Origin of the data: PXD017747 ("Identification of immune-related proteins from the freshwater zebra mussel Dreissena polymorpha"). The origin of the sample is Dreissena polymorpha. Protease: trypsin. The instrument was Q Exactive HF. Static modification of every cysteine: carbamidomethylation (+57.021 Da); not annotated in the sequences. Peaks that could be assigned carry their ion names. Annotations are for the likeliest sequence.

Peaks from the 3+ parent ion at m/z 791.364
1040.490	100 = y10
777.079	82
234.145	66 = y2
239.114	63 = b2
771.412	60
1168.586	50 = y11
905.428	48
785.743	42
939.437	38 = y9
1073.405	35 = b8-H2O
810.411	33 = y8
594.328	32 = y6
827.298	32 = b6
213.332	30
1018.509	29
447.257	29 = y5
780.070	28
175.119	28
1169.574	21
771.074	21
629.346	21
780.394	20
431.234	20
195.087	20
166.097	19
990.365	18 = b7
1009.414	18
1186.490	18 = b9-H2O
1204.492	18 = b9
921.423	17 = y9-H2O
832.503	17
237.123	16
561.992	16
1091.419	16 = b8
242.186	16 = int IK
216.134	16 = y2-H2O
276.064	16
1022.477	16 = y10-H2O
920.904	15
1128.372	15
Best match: HTYM(ox)YDYTIKTESEFGGVSK (almost certain, 99%)
Calculated monoisotopic mass: 2371.0678 Da | Matched intensity: 50% | Cleavages seen: 11 of 19 | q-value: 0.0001 | Taxon: Dreissena polymorpha | Measured neutral mass: 2371.070 Da